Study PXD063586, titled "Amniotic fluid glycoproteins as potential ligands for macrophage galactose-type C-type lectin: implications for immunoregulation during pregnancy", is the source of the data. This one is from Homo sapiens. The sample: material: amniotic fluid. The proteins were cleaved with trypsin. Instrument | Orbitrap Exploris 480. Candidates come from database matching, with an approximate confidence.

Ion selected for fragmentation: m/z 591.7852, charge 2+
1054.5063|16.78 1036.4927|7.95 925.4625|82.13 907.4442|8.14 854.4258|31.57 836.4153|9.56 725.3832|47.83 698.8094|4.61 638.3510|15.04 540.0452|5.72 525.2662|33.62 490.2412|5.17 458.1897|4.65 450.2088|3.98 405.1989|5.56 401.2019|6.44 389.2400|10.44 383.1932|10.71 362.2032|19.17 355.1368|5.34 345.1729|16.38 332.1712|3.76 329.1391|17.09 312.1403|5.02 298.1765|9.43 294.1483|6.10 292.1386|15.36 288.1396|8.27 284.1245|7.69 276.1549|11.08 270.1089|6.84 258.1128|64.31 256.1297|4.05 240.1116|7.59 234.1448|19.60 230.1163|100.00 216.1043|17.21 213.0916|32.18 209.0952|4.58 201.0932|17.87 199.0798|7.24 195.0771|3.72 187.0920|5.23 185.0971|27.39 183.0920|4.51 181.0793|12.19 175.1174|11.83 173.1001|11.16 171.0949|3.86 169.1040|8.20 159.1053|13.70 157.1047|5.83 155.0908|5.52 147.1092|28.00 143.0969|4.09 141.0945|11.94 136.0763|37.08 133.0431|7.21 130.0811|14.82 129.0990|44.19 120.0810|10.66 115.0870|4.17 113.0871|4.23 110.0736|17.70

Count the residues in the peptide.
It contains 10 residues.

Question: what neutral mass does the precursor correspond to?
In daltons, 1181.556, from (m/z − 1.00728) × 2.

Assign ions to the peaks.
imm Y 136.0763 | a2 230.1163 | y2 234.1448 | y3-NH3 345.1729 | y3 362.2032 | internal AESL 401.2019 | b4 458.1897 | y4 525.2662 | y5 638.3510 | y6 725.3832 | y7-H2O 836.4153 | y7 854.4258 | y8-H2O 907.4442 | y8 925.4625 | y9-H2O 1036.4927 | y9 1054.5063

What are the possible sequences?
[+57.0215]-AEAESLYQSK
Estimated probability: 85%

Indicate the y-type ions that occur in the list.
y2, y3, y4, y5, y6, y7, y8 and y9.

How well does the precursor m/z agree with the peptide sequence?
Using the theoretical m/z of 591.7855, one obtains an error of -0.5 ppm.